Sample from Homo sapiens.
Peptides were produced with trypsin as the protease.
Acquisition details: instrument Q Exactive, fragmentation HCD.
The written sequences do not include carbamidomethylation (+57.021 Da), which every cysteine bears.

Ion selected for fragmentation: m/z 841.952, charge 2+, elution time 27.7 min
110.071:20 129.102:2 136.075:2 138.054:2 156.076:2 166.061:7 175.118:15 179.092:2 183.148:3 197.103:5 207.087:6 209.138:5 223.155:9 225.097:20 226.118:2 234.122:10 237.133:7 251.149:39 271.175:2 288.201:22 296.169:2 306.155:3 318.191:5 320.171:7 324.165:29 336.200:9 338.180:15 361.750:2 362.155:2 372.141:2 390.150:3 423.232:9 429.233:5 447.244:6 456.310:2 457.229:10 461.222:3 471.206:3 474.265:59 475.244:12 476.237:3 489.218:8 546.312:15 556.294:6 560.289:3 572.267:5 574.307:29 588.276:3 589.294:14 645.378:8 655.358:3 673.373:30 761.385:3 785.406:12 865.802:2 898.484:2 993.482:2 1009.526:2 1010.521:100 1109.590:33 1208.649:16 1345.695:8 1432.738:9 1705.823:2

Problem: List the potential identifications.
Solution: LHSHVVPQPVN[Deamidated]GEIR
Assignment confidence: 99%

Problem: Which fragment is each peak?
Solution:
1010.521 y9
474.265 y4
251.149 b2
1109.590 y10
673.373 b6
324.165 internal-SHV
574.307 b5
288.201 y2
110.071 immonium H
225.097 internal-HS
1208.649 y11
546.312 a5
175.118 y1
338.180 b3
589.294 y5
785.406 y7
457.229 b4-H2O
1432.738 y13
423.232 internal-SHVV
223.155 a2
336.200 internal-HVV
645.378 a6
237.133 internal-HV
320.171 b3-H2O
556.294 b5-H2O
207.087 internal-HS-H2O
209.138 internal-HV-CO
197.103 internal-HS-CO
572.267 y5-NH3
306.155 internal-SHV-H2O
461.222 internal-HSHV
655.358 b6-H2O
226.118 internal-PQ
362.155 internal-HSH
898.484 b8
271.175 y2-NH3

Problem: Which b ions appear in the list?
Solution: b2, b3, b5, b6 and b8.

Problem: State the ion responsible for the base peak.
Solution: mz=1010.521; ion=y9; description=the last 9 residues (PQPVNGEIR), charge 1+